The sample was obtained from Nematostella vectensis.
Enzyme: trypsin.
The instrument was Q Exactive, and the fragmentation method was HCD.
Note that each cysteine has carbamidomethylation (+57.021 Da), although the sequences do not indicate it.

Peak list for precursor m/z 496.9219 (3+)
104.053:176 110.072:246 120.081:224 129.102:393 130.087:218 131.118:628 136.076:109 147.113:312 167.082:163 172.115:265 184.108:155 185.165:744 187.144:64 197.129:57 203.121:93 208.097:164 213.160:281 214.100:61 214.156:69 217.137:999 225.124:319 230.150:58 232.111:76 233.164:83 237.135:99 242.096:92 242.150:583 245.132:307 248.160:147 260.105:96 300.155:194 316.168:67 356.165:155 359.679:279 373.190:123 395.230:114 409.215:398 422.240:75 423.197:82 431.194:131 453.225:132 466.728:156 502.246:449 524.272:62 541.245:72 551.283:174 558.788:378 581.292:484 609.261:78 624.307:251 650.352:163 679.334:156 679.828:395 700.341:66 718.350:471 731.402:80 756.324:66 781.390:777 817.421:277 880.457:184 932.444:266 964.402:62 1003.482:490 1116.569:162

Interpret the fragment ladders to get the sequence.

Precursor m/z = 496.9219, charge = 3+, neutral mass = 1487.744 Da.

y series (read from the C-terminus; start 19.018, water plus a proton):
y1 147.113: +128.095 = K
y2 248.160: +101.047 = T
y3 395.230: +147.070 = F
y4 524.272: +129.042 = E
y5 581.292: +57.020 = G
y6 718.350: +137.058 = H
y7 817.421: +99.071 = V
y8 932.444: +115.023 = D
y9 1003.482: +71.038 = A
y10 1116.569: +113.087 = L/I
MH+ minus the last y ion: 372.18 = an unread stretch

b series, read from the N-terminus, starting from a proton (1.007):
b2 242.150: +241.143 = possibly L/I + Q (order not shown)
b3 373.190: +131.040 = M

From these steps alone: [241.143]MLADVHGEFTK. Any L could be I.

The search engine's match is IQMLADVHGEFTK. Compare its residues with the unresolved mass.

241.143: IQ, 241.143 by calculation
Total: 1487.744 Da calculated, 1487.744 Da from the precursor.

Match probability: 0.99
Peak assignments:
- 104.05: Imm-M
- 110.07: Imm-H
- 120.08: Imm-F
- 129.10: y1-H2O
- 130.09: y1-NH3
- 147.11: y1
- 214.16: a2
- 217.14: int ML-CO
- 225.12: b2-NH3
- 230.15: y2-H2O
- 232.11: int QM-CO
- 237.14: int VH
- 242.15: b2
- 245.13: int ML
- 248.16: y2
- 260.11: int QM
- 300.16: int LAD
- 316.17: int MLA
- 356.17: b3-NH3
- 359.68: y6++
- 373.19: b3
- 395.23: y3
- 409.22: y7++
- 423.20: int ADVH
- 431.19: int MLAD
- 466.73: y8++
- 502.25: y9++
- 524.27: y4
- 558.79: y10++
- 581.29: y5
- 624.31: y11++
- 679.33: y12-H2O++
- 679.83: y12-NH3++
- 700.34: y6-H2O
- 718.35: y6
- 817.42: y7
- 932.44: y8
- 1003.48: y9
- 1116.57: y10